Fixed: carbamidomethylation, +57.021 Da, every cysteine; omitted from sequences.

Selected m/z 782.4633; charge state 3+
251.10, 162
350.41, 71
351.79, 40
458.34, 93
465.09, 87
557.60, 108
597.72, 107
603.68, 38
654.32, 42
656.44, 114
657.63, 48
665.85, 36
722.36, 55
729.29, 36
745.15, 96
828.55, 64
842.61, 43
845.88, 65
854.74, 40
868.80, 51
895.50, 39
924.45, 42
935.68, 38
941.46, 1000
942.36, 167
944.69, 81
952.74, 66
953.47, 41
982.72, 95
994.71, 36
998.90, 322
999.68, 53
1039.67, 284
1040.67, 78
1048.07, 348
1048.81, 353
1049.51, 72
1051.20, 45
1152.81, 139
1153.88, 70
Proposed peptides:
- LHVDPENFKLLGNVLVVVLAR (prob. 99%)
Mods: none
Formula: C109H181N29O28
Precursor error: +2.1 ppm
Cleavages seen: 11 of 20
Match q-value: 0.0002
Protein's organism: Bos taurus
Observed mass: 2344.368 Da
Order not fixed by the main ion series: P5-L10, V14-L15, V18-R21
Interpreted peaks: b2 251.10 | b3 350.41 | y4 458.34 | b4 465.09 | y5 557.60 | b10^2 597.72 | y6 656.44 | y6 iso1 657.63 | y20^3 745.15 | y8 868.80 | a8 924.45 | y17^2 941.46 | b17^2 944.69 | y9 982.72 | y18^2 998.90 | y10 1039.67 | y10 iso1 1040.67 | y19^2 1048.07 | y11 1152.81 | y11 iso1 1153.88

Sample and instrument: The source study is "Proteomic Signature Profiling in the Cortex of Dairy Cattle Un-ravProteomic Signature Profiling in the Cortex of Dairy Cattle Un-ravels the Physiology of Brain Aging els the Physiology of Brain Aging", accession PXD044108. The sample originates from Bos taurus. Conditions of this sample: material: brain cortex; health: healthy; treatment: aged (16-24 years). Proteins were digested with trypsin. Spectra were acquired by CID fragmentation; the instrument was LTQ Orbitrap. Fragments were measured at unit resolution, so match them within 0.5 m/z.